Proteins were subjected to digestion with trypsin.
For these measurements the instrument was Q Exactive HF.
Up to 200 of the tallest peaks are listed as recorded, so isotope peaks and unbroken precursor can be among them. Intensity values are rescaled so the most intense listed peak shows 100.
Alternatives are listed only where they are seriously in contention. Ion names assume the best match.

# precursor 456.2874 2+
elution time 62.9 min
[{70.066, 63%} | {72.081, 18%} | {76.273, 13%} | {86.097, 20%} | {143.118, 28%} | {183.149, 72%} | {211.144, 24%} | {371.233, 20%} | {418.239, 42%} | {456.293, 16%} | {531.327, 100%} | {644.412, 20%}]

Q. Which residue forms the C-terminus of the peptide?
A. R, arginine.

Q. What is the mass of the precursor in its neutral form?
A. 910.560 Da. Working: subtract the proton mass 1.00728 from the m/z, then multiply by 2.

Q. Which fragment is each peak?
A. y4 (418.239); y5 (531.327); y6 (644.412); y7²⁺ (371.233); a2 (143.118); internal PI-CO (183.149); internal PI (211.144); imm P (70.066); imm V (72.081); imm L/I (86.097)

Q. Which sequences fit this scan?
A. AVPILSVGR (prob. 0.99)

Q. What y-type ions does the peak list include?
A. y4, y5, y6 and y7.

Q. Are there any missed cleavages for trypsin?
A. No missed cleavages.

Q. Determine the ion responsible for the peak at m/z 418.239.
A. Ion y4 is the peak at m/z 418.239: the last 4 residues (SVGR), charge 1+.